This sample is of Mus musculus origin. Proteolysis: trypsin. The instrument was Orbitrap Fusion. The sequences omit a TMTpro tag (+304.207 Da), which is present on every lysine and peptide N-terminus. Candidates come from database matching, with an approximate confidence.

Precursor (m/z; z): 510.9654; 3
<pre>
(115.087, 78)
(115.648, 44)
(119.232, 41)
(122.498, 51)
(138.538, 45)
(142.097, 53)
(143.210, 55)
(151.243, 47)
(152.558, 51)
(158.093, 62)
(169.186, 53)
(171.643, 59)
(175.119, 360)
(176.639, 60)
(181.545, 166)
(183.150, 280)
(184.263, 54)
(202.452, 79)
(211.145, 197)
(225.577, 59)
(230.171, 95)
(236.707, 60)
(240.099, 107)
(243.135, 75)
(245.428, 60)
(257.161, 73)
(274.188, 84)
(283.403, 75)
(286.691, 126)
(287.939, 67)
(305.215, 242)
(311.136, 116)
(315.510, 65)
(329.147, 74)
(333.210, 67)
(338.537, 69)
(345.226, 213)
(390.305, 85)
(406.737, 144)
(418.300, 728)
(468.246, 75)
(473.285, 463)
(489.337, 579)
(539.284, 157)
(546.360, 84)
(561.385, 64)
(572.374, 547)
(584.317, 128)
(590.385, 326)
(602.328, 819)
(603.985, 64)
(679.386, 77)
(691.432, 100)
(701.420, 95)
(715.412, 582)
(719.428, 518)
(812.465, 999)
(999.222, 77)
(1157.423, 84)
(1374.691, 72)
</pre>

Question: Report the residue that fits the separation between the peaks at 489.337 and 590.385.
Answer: The match is threonine (T): gap 101.048, residue mass 101.048.

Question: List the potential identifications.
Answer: LATEPLEQAVR [very strong]

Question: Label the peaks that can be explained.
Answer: y(7)+ = 812.465; y(5)+ = 602.328; b(1)+ = 418.300; y(6)+ = 715.412; b(2)+ = 489.337; b(3)-H2O+ = 572.374; b(4)+ = 719.428; y(4)+ = 473.285; y(1)+ = 175.119; b(3)+ = 590.385; internal PL-CO = 183.150; intact tag = 305.215; y(3)+ = 345.226; internal PL = 211.145; internal PLEQA = 539.284; y(7)++ = 406.737; y(5)-H2O+ = 584.317; internal EQA-H2O = 311.136; a(4)+ = 691.432; b(4)-H2O+ = 701.420; a(1)+ = 390.305; y(2)+ = 274.188; internal LE = 243.135; internal PLEQ = 468.246; internal EQA = 329.147; y(2)-NH3+ = 257.161; y(1)-NH3+ = 158.093

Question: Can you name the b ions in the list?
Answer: b1, b2, b3 and b4.

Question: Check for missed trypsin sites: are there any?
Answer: No site was missed.

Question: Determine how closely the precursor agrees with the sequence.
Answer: The calculated m/z is 510.9652, so the error is +0.4 ppm.